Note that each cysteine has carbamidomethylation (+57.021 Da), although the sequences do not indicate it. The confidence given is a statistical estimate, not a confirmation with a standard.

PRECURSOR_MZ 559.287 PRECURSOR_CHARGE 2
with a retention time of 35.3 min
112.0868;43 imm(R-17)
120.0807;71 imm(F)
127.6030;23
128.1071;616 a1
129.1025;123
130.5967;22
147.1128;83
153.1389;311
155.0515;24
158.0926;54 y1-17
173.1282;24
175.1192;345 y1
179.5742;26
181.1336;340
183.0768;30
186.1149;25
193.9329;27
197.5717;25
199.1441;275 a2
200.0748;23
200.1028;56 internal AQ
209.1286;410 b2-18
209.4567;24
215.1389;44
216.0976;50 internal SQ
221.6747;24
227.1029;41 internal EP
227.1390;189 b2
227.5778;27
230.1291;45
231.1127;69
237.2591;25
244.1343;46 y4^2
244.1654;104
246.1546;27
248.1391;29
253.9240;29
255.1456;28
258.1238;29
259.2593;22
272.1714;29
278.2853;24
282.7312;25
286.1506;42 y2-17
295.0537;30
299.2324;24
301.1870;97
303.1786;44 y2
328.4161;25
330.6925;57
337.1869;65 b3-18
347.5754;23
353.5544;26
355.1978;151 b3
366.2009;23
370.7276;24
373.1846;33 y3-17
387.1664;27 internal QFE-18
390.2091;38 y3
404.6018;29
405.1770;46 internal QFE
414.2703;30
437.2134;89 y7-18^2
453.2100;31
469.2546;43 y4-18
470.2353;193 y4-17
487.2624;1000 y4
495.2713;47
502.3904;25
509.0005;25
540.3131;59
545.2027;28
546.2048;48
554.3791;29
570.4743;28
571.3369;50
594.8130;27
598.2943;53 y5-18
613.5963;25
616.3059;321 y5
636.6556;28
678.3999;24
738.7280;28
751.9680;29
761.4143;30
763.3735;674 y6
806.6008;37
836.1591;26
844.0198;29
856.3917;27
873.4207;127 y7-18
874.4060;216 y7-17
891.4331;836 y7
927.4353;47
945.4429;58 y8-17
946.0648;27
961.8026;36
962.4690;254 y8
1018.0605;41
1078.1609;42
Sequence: [Acetyl]-LAQFEPSQR [almost certain, 99%]
Mods: acetylation on the N-terminus; Chemical formula: C49H76N14O16; Intensity explained: 69%; Bond coverage: 8 of 8; Protein match: ATP-dependent RNA helicase A (DHX9, Q08211); Location: 315-323; Measured neutral mass: 1116.559 Da; Order not shown by the fragments: none

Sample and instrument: Organism of origin: Homo sapiens. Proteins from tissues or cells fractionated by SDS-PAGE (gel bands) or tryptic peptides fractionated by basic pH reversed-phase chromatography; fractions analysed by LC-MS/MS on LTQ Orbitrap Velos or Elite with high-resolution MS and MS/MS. Sample details: clinical group: histologically normal; time: adult; material: testis; extract: SDS-PAGE gel protein fractionation; method: gel fractionation, LTQ Orbitrap Elite; fraction: 06. The enzyme used for digestion was trypsin. Fragmentation technique: HCD.